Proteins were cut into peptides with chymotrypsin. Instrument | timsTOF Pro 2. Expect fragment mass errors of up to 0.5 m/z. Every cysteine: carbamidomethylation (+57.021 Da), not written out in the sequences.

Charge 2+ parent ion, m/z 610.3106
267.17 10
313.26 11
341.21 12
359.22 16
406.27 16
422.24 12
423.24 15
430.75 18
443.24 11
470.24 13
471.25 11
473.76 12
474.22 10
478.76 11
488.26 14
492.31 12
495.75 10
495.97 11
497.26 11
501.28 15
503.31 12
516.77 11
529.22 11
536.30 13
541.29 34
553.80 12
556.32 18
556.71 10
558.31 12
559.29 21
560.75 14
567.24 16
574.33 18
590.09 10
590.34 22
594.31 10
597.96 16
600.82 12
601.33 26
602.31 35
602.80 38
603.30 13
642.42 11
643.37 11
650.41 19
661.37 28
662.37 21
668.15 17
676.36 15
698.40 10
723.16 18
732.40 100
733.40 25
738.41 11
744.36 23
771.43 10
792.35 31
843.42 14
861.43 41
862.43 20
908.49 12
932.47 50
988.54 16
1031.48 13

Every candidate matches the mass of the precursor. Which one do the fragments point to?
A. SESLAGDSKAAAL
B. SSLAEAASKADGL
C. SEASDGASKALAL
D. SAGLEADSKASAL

Which one? B, SSLAEAASKADGL.

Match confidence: 0.99
Matched peaks:
341.21 b4-18
359.22 b4
470.24 b5-18
488.26 b5
503.31 y5
541.29 b6-18
559.29 b6
590.34 y6
601.33 p-18^2+
643.37 y7-18
661.37 y7
732.40 y8
733.40 y8 M+1
843.42 y9-18
861.43 y9
862.43 y9 M+1
932.47 y10
1031.48 b11